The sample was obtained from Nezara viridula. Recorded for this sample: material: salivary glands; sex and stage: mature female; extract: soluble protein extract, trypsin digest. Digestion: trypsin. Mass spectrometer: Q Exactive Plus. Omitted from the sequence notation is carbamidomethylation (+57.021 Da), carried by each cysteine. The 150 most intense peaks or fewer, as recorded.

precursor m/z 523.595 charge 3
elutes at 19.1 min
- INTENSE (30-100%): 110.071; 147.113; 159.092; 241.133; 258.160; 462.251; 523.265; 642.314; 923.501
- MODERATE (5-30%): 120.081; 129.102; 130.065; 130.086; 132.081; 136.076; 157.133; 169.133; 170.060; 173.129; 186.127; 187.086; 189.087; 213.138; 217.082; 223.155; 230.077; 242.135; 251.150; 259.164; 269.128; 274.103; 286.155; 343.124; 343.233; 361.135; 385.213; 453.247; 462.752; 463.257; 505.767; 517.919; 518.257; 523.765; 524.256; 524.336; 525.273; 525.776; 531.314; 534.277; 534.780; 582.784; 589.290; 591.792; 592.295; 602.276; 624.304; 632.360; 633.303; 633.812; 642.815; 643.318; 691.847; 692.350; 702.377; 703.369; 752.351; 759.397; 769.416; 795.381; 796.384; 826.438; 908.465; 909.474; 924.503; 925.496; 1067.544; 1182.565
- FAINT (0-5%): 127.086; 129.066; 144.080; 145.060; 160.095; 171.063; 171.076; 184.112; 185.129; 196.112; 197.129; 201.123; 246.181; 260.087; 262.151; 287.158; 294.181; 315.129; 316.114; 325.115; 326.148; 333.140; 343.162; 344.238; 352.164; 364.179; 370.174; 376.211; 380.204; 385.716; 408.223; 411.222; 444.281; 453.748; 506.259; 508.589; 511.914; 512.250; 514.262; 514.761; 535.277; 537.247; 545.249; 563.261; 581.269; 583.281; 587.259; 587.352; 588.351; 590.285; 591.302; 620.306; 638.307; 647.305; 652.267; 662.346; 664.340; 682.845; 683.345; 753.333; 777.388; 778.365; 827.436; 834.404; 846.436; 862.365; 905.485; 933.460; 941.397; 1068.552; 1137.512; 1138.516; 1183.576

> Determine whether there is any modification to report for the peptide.
No, none to report.

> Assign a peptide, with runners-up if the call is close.
WVTDGSPGHTSTPVK - confident

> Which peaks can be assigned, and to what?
{"258.16": "a2", "159.09": "imm W", "462.25": "y9^2", "923.50": "y9", "642.31": "y13^2", "110.07": "imm H", "147.11": "y1", "642.82": "y13^2 isotope", "129.10": "y1-H2O", "462.75": "y9^2 isotope", "130.09": "y1-NH3", "924.50": "y9 isotope", "343.23": "y3", "632.36": "y6", "286.16": "b2", "633.30": "y13-H2O^2", "217.08": "int. TD", "534.28": "y11^2", "591.79": "y12^2", "259.16": "a2 isotope", "525.27": "y11-H2O^2", "274.10": "int. TDG", "592.30": "y12^2 isotope", "453.25": "y9-H2O^2", "826.44": "y8", "361.14": "int. TDGS", "385.21": "y7^2", "691.85": "y14^2", "525.78": "y11-H2O^2 isotope", "643.32": "y13^2 2nd isotope", "534.78": "y11^2 isotope", "1067.54": "y11", "505.77": "y10^2", "692.35": "y14^2 isotope", "518.26": "precursor-NH3^3 isotope", "517.92": "precursor-NH3^3", "189.09": "int. TS", "769.42": "y7", "1182.57": "y12", "531.31": "y5", "173.13": "int. VT-CO", "463.26": "y9^2 2nd isotope", "582.78": "y12-H2O^2", "169.13": "int. PV-CO", "376.21": "y7-H2O^2", "581.27": "int. PGHTST", "171.08": "int. TS-H2O", "201.12": "int. VT", "583.28": "y12-H2O^2 isotope", "160.10": "imm W isotope", "683.35": "y14-H2O^2 isotope", "246.18": "y2", "682.85": "y14-H2O^2", "444.28": "y4", "326.15": "int. HTS", "287.16": "b2 isotope", "1068.55": "y11 isotope", "197.13": "int. PV", "905.49": "y9-H2O", "827.44": "y8 isotope", "453.75": "y9-H2O^2 isotope", "1183.58": "y12 isotope", "145.06": "int. GS", "385.72": "y7^2 isotope", "535.28": "y11^2 2nd isotope", "260.09": "int. DGS", "344.24": "y3 isotope"}
Likely also present: HLMNAANFK, charge 2, m/z 523.27; its peaks: b2 251.15, y2 294.18, y3 408.22, b6 638.31, y6 664.34, b7 752.35, y7 795.38, y8 908.47